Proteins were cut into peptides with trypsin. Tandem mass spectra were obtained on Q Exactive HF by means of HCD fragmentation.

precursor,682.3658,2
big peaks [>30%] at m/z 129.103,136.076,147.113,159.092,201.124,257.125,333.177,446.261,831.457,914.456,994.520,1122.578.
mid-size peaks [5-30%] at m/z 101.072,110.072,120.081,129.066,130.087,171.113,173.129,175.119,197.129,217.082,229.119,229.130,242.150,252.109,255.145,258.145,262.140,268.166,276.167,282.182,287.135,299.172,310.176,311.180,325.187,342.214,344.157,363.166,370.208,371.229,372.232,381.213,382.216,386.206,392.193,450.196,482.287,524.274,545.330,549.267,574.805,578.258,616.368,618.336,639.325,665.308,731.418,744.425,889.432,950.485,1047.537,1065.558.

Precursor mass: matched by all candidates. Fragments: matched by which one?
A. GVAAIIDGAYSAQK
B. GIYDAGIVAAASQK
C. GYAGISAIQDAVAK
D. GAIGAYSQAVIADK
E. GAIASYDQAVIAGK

D

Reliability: high
Peak annotations:
- y1 +K, 147.113
- y2 +D, 262.140
- y3 +A, 333.177
- y4 +I, 446.261
- y5 +V, 545.330
- y6 +A, 616.368
- y7 +Q, 744.425
- y8 +S, 831.457
- y9 +Y, 994.520
- y10 +A, 1065.558
- y11 +G, 1122.578
- y12++ +I, 618.336
- b2 +GA, 129.066
- b3 +I, 242.150
- b4 +G, 299.172
- b5 +A, 370.208
- y1-H2O, 129.103
- y1-NH3, 130.087
- y10-H2O++, 524.274
- a2, 101.072
- a5, 342.214
- int(IG), 171.113
- int(SQA), 287.135
- int(SQAV), 386.206
- int(AYSQ), 450.196
- Y immonium, 136.076